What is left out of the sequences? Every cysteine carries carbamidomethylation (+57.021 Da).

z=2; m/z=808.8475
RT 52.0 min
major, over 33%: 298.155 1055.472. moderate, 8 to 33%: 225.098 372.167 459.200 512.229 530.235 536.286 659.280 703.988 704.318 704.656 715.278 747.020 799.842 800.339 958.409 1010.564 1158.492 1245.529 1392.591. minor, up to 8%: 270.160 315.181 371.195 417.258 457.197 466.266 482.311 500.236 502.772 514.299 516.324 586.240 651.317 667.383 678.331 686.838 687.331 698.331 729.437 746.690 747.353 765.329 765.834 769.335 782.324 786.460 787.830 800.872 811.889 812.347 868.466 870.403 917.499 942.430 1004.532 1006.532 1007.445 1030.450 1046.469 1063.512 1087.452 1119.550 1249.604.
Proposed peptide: SHFSAEFCDFVDR
Probability correct: 99%
Mods: only the fixed ones; Error: +4.9 ppm; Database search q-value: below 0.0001; Precursor neutral mass: 1615.680 Da
Marked peaks:
| m/z | ion |
|---|---|
| 1245.53 | y10 |
| 372.17 | b3 |
| 225.10 | b2 |
| 659.28 | b6 |
| 800.34 | prec-NH3++ |
| 958.41 | y7 |
| 1158.49 | y9 |
| 459.20 | b4 |
| 799.84 | prec-H2O++ |
| 512.23 | b5-H2O |
| 1392.59 | y11 |
| 530.24 | b5 |
| 536.29 | y4 |
| 765.83 | y12++ 13C |
| 765.33 | y12++ |
| 1087.45 | y8 |
| 651.32 | y5 |
Another precursor seems to contribute: WKPETEEEFEDSMGNVVNKR (3+, m/z 808.71): b2 315.18, y3 417.26, y4 516.32, y6 729.44, y7 786.46, y8 917.50, y9 1004.53

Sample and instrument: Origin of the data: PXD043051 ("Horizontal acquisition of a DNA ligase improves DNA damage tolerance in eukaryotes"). This sample is of Adineta vaga origin. Recorded for this sample: material: whole animal soluble protein extract. The digest was prepared with trypsin. For these measurements the instrument was timsTOF Pro.